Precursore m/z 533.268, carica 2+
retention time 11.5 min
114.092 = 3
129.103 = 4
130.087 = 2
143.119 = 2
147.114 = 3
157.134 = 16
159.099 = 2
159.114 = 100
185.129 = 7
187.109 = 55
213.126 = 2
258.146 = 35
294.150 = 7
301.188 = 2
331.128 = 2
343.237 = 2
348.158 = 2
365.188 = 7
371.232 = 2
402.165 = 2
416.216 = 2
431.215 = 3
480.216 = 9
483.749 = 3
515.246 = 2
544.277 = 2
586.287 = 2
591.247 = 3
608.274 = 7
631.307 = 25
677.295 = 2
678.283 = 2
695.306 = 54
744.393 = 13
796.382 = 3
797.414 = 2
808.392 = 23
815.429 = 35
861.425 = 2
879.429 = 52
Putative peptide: SVALSQDAM(+15.99)K
Match probability: 0.99
PTMs: oxidation on M9
Theoretical neutral mass: 1064.5172 Da
Matched peaks:
y1 147.114
y2 294.150
y3 365.188
y4 480.216
y5 608.274
y6 695.306
y6 2+ 348.158
y7 808.392
y8 879.429
b2 187.109
b3 258.146
b4 371.232
y1-H2O 129.103
y1-NH3 130.087
y3-CH4SO 301.188
y4-CH4SO 416.216
y5-CH4SO 544.277
y5-NH3 591.247
y6-CH4SO 631.307
y6-H2O 677.295
y6-NH3 678.283
y7-CH4SO 744.393
y8-CH4SO 815.429
y8-H2O 861.425
y8-H2O 2+ 431.215
a2 159.114
a4 343.237
int(AL-CO) 157.134
int(AL) 185.129
int(SQD) 331.128
int(SQDA) 402.165

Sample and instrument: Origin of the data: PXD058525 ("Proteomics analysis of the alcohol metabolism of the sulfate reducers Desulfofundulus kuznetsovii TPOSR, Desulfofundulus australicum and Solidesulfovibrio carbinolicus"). Recorded for this sample: material: cells; genotype: wild type; treatment: electron donor: methanol; dose: 20 mM; medium: sulfate basal medium with cobalt and vitamin B12; time: mid-exponential phase. The peptides result from digestion with trypsin. Data were collected with HCD fragmentation on Orbitrap Exploris 480.